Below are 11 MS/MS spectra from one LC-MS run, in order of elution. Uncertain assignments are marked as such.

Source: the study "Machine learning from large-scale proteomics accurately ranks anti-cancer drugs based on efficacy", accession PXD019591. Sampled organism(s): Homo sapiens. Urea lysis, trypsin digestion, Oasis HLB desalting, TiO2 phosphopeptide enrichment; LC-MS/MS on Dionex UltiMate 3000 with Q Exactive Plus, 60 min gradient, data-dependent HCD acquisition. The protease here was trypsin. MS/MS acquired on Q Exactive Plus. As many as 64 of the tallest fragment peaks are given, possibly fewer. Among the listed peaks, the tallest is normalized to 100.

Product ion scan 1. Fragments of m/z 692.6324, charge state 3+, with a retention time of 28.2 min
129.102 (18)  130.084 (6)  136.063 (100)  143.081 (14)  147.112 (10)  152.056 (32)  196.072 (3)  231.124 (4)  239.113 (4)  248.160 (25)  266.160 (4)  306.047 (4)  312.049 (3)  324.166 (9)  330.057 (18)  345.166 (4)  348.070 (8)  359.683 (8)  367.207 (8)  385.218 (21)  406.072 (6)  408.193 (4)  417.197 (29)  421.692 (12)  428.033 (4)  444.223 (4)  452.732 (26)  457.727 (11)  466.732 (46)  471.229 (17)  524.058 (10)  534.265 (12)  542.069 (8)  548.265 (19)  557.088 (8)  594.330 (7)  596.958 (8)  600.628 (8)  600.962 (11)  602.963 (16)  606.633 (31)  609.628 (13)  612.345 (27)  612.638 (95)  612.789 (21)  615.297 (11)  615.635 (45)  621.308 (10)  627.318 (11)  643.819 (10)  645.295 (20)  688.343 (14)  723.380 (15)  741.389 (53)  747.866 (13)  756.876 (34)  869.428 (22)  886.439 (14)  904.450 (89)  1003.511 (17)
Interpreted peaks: y7+ 904.450 | y6+ 741.389 | y12++ 756.876 | y5+ 612.345 | y7++ 452.732 | y2+ 248.160 | y3+ 385.218 | y1-H2O+ 129.102 | y8+ 1003.511 | y6-H2O+ 723.380 | y7-H2O+ 886.439 | y11++ 688.343 | y12-H2O++ 747.866 | y10-H2O++ 615.297 | y1+ 147.112 | y3-H2O+ 367.207 | y5-H2O+ 594.330 | y1-NH3+ 130.084
Putative peptide: T[+79.9663]S[+79.9663]SKHKEDVYENLHTK
Confidence: toss-up, 40%
Lower-ranked matches: TS[+79.9663]S[+79.9663]KHKEDVYENLHTK (long shot, 35%); T[+79.9663]SS[+79.9663]KHKEDVYENLHTK (long shot, 25%)
The site of the modification is ambiguous.

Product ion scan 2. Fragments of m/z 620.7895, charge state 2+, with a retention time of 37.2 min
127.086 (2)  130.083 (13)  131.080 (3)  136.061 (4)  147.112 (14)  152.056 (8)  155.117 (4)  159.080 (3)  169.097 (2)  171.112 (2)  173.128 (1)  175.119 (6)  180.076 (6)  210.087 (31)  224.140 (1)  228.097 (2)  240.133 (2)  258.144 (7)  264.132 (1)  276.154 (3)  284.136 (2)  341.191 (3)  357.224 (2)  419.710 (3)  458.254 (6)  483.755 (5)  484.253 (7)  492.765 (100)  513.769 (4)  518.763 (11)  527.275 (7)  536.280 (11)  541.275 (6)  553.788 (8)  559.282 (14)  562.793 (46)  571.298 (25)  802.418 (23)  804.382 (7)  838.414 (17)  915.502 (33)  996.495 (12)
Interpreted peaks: y8-H3PO4++ 492.765 | y7+ 915.502 | y6+ 802.418 | y4+ 559.282 | y1+ 147.112 | b9-H3PO4+ 996.495 | y9-H3PO4++ 536.280 | y2-H2O+ 258.144 | y7++ 458.254 | y4-H2O+ 541.275 | a2+ 131.080 | int. SRP 341.191 | y2+ 276.154 | b3-H3PO4+ 228.097 | int. PW 284.136 | int. LSR 357.224
Putative peptide: ASS[+79.9663]LSRPWEK
Confidence: near certain, 98%
Lower-ranked matches: none in contention

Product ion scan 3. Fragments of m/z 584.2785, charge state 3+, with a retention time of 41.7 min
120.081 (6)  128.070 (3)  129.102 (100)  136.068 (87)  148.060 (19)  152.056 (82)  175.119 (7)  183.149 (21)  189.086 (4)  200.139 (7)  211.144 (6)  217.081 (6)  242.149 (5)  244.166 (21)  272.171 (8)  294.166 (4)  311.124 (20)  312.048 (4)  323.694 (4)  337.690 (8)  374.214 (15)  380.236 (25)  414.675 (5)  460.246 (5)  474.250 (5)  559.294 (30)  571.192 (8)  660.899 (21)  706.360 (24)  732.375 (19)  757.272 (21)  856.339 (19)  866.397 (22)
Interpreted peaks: y6+ 559.294 | y7+ 706.360 | y8+ 866.397 | y4+ 374.214 | b6-H3PO4++ 337.690 | y1+ 175.119 | imm(F) 120.081 | b8-H3PO4++ 474.250 | b2+ 294.166
Putative peptide: HRIPS[+79.9663]TIC[+57.0215]FGQGAAR
Confidence: likely, 65%
Lower-ranked matches: HRIPST[+79.9663]IC[+57.0215]FGQGAAR (long shot, 30%)
The site of the modification is ambiguous.

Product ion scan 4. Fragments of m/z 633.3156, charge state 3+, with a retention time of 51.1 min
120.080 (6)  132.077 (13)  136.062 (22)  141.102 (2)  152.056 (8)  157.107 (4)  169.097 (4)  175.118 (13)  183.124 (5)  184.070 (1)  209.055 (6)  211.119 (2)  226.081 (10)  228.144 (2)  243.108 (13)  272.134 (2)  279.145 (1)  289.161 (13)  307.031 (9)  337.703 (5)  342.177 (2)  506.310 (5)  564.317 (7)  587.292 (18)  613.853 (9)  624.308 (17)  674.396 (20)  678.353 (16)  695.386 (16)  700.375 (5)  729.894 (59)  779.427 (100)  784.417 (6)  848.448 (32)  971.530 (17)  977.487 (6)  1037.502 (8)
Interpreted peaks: y14-H3PO4++ 779.427 | y13-H3PO4++ 729.894 | y6+ 674.396 | y9+ 971.530 | y12++ 695.386 | b2+ 243.108 | y1+ 175.118 | b2-NH3+ 226.081 | y11++ 613.853 | y10++ 564.317 | imm(F) 120.080 | y6++ 337.703 | y4+ 506.310 | y1-H2O+ 157.107 | int. PA 169.097 | y2-H2O+ 228.144 | int. PA-CO 141.102 | b3+ 342.177
Putative peptide: NQVS[+79.9663]YVRPAEPAFLAR
Confidence: near certain, 99%
Lower-ranked matches: none in contention

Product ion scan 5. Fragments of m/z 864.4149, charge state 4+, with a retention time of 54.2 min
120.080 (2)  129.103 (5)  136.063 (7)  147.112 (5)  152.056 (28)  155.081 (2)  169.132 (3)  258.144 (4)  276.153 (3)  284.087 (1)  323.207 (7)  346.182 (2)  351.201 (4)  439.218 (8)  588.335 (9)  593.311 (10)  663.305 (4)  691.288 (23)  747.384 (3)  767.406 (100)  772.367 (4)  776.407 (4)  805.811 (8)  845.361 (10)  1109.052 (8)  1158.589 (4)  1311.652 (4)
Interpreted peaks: b7+ 691.288 | b7-H3PO4+ 593.311 | b9+ 845.361 | y6+ 588.335 | y23-H3PO4++ 1109.052 | y1-H2O+ 129.103 | y1+ 147.112 | int. PGPV 351.201 | y14-H3PO4+ 1311.652 | int. LGS 258.144 | y24-H3PO4++ 1158.589 | y8+ 776.407 | y23+++ 772.367 | b9-H3PO4+ 747.384
Putative peptide: RAS[+79.9663]AGPAPGPVVTAEGLHPSLPS[+79.9663]PTGNSTPLGSSK
Confidence: toss-up, 45%
Lower-ranked matches: RAS[+79.9663]AGPAPGPVVTAEGLHPSLPSPT[+79.9663]GNSTPLGSSK (long shot, 5%); none of these (toss-up, 50%)
The site of the modification is ambiguous.

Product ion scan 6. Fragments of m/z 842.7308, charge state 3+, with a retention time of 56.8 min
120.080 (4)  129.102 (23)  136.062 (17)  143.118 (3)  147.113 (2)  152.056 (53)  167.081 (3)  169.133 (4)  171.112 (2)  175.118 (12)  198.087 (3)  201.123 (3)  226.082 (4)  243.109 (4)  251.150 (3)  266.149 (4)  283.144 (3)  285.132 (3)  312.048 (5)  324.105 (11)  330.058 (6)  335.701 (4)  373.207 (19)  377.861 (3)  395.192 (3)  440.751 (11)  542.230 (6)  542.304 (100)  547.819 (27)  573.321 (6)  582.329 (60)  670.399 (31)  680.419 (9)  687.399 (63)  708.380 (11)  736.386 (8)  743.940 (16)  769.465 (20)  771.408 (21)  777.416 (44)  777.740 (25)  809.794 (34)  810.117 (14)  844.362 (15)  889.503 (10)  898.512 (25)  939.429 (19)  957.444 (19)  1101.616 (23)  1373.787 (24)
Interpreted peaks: y5+ 542.304 | y13-H3PO4++ 687.399 | y11-H3PO4++ 582.329 | y6+ 670.399 | y10++ 547.819 | y8+ 898.512 | y13-H3PO4+ 1373.787 | y7+ 769.465 | b9-H3PO4+ 957.444 | y14-H3PO4++ 743.940 | b8-H3PO4+ 844.362 | y1+ 175.118 | y8-H2O++ 440.751 | y13++ 736.386 | y6++ 335.701 | imm(F) 120.080 | int. FH 285.132 | int. HI 251.150
Putative peptide: S[+79.9663]SSQSTFHIPLS[+79.9663]PVEVKPGNVR
Confidence: long shot, 35%
Lower-ranked matches: SS[+79.9663]SQSTFHIPLS[+79.9663]PVEVKPGNVR (long shot, 20%); SSS[+79.9663]QSTFHIPLS[+79.9663]PVEVKPGNVR (long shot, 15%); SSSQS[+79.9663]TFHIPLS[+79.9663]PVEVKPGNVR (long shot, 15%); none of these (long shot, 15%)
The site of the modification is ambiguous.

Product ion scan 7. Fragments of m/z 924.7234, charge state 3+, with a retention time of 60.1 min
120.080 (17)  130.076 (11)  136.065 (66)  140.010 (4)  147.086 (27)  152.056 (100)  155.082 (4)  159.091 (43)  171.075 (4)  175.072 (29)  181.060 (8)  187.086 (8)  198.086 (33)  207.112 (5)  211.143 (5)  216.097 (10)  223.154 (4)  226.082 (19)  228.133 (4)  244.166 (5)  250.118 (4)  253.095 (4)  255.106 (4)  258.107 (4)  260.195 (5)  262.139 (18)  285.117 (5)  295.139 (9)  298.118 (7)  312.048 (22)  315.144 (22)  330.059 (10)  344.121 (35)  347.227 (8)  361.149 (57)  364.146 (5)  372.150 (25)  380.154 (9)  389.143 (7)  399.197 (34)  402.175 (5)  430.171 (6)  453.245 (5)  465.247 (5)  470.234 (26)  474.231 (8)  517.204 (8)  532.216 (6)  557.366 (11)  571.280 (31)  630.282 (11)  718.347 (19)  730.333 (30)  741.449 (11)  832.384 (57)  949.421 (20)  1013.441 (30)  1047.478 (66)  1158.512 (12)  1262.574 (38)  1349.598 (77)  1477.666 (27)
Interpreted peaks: y12+ 1349.598 | y9+ 1047.478 | y7+ 832.384 | imm(W) 159.091 | y11+ 1262.574 | y3+ 399.197 | int. QS-H2O 198.086 | y5+ 571.280 | y13-H2O++ 730.333 | b2+ 175.072 | y13+ 1477.666 | y4+ 470.234 | b4-H3PO4+ 372.150 | int. WQ 315.144 | y16++ 949.421 | y6+ 718.347 | y2+ 262.139 | imm(F) 120.080 | y10-NH3+ 1158.512 | int. QS 216.097 | int. WQS 402.175 | int. ESF 364.146
Putative peptide: SSS[+79.9663]QYIESFWQSSQSQNFTAHDK
Confidence: likely, 65%
Lower-ranked matches: SSSQY[+79.9663]IESFWQSSQSQNFTAHDK (long shot, 15%); S[+79.9663]SSQYIESFWQSSQSQNFTAHDK (long shot, 5%); SS[+79.9663]SQYIESFWQSSQSQNFTAHDK (long shot, 5%)
The site of the modification is ambiguous.

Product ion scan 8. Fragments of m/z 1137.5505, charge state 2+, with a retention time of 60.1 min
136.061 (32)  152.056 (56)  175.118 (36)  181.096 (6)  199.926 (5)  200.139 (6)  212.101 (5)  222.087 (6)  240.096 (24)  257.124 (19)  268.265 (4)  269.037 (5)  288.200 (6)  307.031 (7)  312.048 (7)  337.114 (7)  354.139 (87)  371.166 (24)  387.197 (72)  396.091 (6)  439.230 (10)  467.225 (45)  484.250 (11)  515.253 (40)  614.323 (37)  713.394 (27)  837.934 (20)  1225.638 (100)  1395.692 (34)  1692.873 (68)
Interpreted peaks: y11+ 1225.638 | b3-NH3+ 354.139 | y3+ 387.197 | y16-H3PO4+ 1692.873 | b4-NH3+ 467.225 | y4+ 515.253 | y5+ 614.323 | y1+ 175.118 | y13-H3PO4+ 1395.692 | y6+ 713.394 | b3+ 371.166 | b2-NH3+ 240.096 | b2+ 257.124 | b4+ 484.250
Putative peptide: QQNLPTVTS[+79.9663]PGNLMVVQPDR
Confidence: very likely, 85%
Lower-ranked matches: QQNLPTVT[+79.9663]SPGNLMVVQPDR (long shot, 10%)
The site of the modification is ambiguous.

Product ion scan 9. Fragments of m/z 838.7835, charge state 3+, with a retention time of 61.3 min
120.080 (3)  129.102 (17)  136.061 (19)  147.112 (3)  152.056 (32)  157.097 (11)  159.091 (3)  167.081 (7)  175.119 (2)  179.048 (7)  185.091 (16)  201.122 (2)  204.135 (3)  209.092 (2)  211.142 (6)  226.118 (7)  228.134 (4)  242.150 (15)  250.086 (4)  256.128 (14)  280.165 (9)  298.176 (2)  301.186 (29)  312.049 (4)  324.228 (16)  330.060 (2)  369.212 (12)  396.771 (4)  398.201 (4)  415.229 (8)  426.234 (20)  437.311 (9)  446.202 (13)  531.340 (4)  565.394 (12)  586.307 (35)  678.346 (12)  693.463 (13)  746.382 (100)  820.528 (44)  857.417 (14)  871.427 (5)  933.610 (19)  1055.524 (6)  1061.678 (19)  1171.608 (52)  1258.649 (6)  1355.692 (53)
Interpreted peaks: y7+ 746.382 | y13+ 1355.692 | y11+ 1171.608 | b8-H3PO4+ 820.528 | y11++ 586.307 | y3+ 301.186 | int. IQPS 426.234 | b10-H3PO4+ 1061.678 | b9-H3PO4+ 933.610 | y1-H2O+ 129.102 | int. PS 185.091 | int. PLL 324.228 | int. IQ 242.150 | y8-NH3+ 857.417 | b3-H3PO4+ 256.128 | int. PSFN 446.202 | b4-H3PO4+ 369.212 | y13++ 678.346 | int. PS-CO 157.097 | int. PLLI 437.311 | int. PSL-H2O 280.165 | y4+ 415.229 | int. QP 226.118 | int. PS-H2O 167.081 | int. PL 211.142 | y12+ 1258.649 | b10-H3PO4++ 531.340 | y4-NH3+ 398.201 | y2+ 204.135 | imm(F) 120.080 | y1+ 147.112 | int. PSL 298.176 | int. SL 201.122
Putative peptide: S[+79.9663]SVLKPLLIQPSPSLQPSFNPGK
Confidence: likely, 70%
Lower-ranked matches: SS[+79.9663]VLKPLLIQPSPSLQPSFNPGK (long shot, 25%)
The site of the modification is ambiguous.

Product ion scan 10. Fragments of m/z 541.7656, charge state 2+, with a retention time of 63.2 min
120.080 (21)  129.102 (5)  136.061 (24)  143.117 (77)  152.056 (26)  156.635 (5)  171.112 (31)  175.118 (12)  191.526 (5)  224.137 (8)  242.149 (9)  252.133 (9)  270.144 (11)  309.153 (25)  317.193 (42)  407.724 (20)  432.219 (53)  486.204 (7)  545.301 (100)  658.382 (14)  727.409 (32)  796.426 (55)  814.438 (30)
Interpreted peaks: y5+ 545.301 | a2+ 143.117 | y4+ 432.219 | y3+ 317.193 | y7-H3PO4+ 727.409 | b2+ 171.112 | y8-H3PO4+ 814.438 | y8-H3PO4++ 407.724 | y6+ 658.382 | y1+ 175.118
Putative peptide: GLSS[+79.9663]ILDAAR
Confidence: very likely, 85%
Lower-ranked matches: GLS[+79.9663]SILDAAR (long shot, 10%)
The site of the modification is ambiguous.

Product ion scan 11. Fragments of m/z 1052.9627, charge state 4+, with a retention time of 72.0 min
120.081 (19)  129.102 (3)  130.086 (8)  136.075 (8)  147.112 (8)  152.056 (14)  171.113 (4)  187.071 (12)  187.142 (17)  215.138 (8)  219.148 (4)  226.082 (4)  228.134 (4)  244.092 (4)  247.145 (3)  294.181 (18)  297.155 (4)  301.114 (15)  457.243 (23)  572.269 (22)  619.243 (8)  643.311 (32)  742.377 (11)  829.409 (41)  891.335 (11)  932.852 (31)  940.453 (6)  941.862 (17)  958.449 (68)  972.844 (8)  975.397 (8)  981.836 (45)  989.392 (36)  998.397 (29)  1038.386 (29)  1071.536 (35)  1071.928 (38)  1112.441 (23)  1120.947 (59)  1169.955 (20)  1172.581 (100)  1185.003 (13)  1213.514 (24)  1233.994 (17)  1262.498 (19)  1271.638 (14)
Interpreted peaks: y10+ 1172.581 | y8+ 958.449 | b17-H2O++ 981.836 | y7+ 829.409 | b19-H3PO4++ 1071.928 | y9+ 1071.536 | y5+ 643.311 | b18-H3PO4++ 998.397 | b18-H2O++ 1038.386 | y3+ 457.243 | y4+ 572.269 | imm(F) 120.081 | y2+ 294.181 | int. TI-CO 187.142 | b17-H3PO4++ 941.862 | b3+ 301.114 | y11+ 1271.638 | int. GE 187.071 | b16-H3PO4++ 891.335 | y6+ 742.377 | int. TI 215.138 | y1+ 147.112 | b11-H3PO4++ 619.243 | y1-NH3+ 130.086 | imm(Y) 136.075 | int. VQ 228.134 | int. FV-CO 219.148 | int. GL 171.113 | b2-H2O+ 226.082 | b2+ 244.092 | y1-H2O+ 129.102 | int. FV 247.145
Putative peptide: DQGSRHDS[+79.9663]EQDNSDNNTIFVQGLGENVTIESVADYFK
Confidence: toss-up, 45%
Lower-ranked matches: DQGS[+79.9663]RHDSEQDNSDNNTIFVQGLGENVTIESVADYFK (toss-up, 40%); DQGSRHDSEQDNS[+79.9663]DNNTIFVQGLGENVTIESVADYFK (long shot, 10%)
The site of the modification is ambiguous.